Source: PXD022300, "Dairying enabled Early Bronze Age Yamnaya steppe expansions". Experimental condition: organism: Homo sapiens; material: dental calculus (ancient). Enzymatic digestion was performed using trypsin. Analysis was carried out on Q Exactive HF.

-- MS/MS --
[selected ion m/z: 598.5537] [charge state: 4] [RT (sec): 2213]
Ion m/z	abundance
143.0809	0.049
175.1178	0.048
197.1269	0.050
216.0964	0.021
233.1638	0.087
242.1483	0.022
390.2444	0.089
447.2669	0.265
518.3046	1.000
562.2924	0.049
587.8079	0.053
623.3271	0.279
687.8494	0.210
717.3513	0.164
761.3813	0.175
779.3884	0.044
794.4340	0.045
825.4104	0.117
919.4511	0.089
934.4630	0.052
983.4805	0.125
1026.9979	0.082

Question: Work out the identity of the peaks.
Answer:
175.1178 → y1+ +R
390.2444 → y3+ +KS
562.2924 → y5+ +GD
587.8079 → y10++
623.3271 → y11++ +A
687.8494 → y12++ +E
761.3813 → y13++ +F
825.4104 → y15++ +GA
919.4511 → y17++ +ST
983.4805 → y19++ +GA
1026.9979 → y20++ +S
717.3513 → y21+++ +P
143.0809 → b2+ +AA
242.1483 → b3+ +V
197.1269 → internal VP
216.0964 → internal SGA

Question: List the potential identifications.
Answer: AAVPSGASTGAFEAVELRDGDKSR, confident, 99%